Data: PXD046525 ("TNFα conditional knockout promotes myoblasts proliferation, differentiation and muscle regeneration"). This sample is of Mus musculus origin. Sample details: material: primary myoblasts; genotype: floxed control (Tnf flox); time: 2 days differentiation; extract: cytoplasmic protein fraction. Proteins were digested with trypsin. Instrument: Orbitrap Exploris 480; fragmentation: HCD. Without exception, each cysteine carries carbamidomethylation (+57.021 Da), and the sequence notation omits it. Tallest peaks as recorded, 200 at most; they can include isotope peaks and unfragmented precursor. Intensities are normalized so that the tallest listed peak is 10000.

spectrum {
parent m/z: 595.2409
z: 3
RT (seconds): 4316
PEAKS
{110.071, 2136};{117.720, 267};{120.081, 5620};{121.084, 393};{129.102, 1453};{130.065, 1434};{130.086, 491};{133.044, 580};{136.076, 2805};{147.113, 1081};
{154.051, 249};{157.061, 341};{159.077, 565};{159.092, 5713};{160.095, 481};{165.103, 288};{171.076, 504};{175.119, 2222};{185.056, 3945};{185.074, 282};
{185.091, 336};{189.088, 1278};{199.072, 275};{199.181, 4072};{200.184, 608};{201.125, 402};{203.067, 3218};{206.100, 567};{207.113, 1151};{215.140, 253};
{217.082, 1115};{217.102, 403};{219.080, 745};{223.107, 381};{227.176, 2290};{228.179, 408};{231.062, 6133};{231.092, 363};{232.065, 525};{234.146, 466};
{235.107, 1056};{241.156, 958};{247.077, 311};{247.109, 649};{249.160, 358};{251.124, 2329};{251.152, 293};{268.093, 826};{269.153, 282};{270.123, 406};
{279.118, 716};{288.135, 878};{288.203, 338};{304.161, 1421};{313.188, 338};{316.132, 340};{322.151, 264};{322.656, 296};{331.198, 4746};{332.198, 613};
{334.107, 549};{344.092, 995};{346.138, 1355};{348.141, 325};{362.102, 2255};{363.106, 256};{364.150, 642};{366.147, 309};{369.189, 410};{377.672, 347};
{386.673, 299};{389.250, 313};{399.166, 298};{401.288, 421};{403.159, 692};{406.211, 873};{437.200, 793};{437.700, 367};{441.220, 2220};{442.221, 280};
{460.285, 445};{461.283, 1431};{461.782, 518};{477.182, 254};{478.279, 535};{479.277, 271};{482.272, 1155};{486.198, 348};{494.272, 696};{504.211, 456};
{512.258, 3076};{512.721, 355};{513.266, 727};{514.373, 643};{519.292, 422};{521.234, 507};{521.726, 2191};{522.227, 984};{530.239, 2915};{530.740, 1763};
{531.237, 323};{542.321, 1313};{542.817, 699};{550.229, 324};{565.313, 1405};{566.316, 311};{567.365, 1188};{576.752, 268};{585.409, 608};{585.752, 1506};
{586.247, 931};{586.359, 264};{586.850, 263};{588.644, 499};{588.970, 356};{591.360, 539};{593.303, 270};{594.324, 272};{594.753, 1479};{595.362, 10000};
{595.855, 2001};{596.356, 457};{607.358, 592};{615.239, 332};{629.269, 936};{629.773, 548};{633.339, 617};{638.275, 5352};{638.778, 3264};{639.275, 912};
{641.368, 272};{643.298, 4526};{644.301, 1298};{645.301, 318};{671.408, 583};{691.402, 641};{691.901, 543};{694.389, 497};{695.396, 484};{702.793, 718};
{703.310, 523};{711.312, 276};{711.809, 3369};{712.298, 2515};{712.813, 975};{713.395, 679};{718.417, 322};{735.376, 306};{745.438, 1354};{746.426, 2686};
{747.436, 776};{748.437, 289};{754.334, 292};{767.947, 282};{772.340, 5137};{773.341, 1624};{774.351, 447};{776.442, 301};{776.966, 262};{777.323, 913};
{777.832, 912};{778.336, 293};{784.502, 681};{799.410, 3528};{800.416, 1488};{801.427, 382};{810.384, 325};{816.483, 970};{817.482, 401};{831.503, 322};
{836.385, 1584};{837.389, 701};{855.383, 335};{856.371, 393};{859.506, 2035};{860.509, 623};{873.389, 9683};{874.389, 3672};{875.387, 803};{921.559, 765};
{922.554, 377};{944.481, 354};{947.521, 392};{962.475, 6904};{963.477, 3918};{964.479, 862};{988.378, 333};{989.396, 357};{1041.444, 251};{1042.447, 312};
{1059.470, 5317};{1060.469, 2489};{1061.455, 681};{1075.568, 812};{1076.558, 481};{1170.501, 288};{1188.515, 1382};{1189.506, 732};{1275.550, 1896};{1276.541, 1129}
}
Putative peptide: DDMFSEWTEMAHER
Posterior probability: 0.99
Alternatives: none close
Mods: none
Theoretical neutral mass: 1782.6978 Da
Intensity explained: 51%
Protein match: Protein wntless homolog (Wls, Q6DID7)
Protein positions: 142-155
Organism: Mus musculus
Annotated peaks: 873.389 -> y7; 231.062 -> b2; 159.092 -> imm. W; 120.081 -> imm. F; 638.275 -> y10++; 1059.470 -> y8; 772.340 -> y6; 643.298 -> y5; 874.389 -> y7 isotope; 711.809 -> y11++; 638.778 -> y10++ isotope; 203.067 -> a2; 512.258 -> y4; 530.239 -> y8++; 1060.469 -> y8 isotope; 251.124 -> int. MF-CO; 362.102 -> b3; 175.119 -> y1; 441.220 -> y3; 521.726 -> y8-NH3++; 110.071 -> imm. H; 1275.550 -> y10; 530.740 -> y8++ isotope; 773.341 -> y6 isotope; 585.752 -> y9-H2O++; 304.161 -> y2; 1188.515 -> y9; 346.138 -> int. FSE-H2O; 644.301 -> y5 isotope; 189.088 -> int. SE-CO; 207.113 -> int. FS-CO; 217.082 -> int. SE; 235.107 -> int. FS; 344.092 -> b3-H2O; 522.227 -> y8-NH3++ isotope; 629.269 -> y10-H2O++; 586.247 -> y9-NH3++; 777.323 -> y12++; 639.275 -> y10++ 2nd isotope; 288.135 -> int. WT; 875.387 -> y7 2nd isotope; 437.200 -> y7++; 219.080 -> int. DM-CO; 279.118 -> int. MF; 403.159 -> int. SEW; 364.150 -> int. FSE; 334.107 -> a3; 629.773 -> y10-H2O++ isotope; 232.065 -> b2 isotope; 521.234 -> y8-H2O++; 160.095 -> imm. W isotope; 504.211 -> int. SEWT; 774.351 -> y6 2nd isotope; 270.123 -> int. WT-H2O; 121.084 -> imm. F isotope; 437.700 -> y7++ isotope; 377.672 -> y6-H2O++; 316.132 -> int. EW; 855.383 -> y7-H2O; 348.141 -> int. MFS-H2O; 550.229 -> int. FSEW; 531.237 -> y8++ 2nd isotope; 645.301 -> y5 2nd isotope; 1042.447 -> y8-NH3; 247.077 -> int. DM; 366.147 -> int. MFS; 386.673 -> y6++; 754.334 -> y6-H2O; 1170.501 -> y9-H2O; 442.221 -> y3 isotope; 199.072 -> int. SE-H2O; 322.151 -> y5++; 363.106 -> b3 isotope
Probable co-eluting peptide: HNLIDQDMACAILIR (3+), giving 288.203 -> y2; 401.288 -> y3; 478.279 -> b4; 514.373 -> y4; 585.409 -> y5; 593.303 -> b5; 745.438 -> y6; 836.385 -> b7; 947.521 -> y8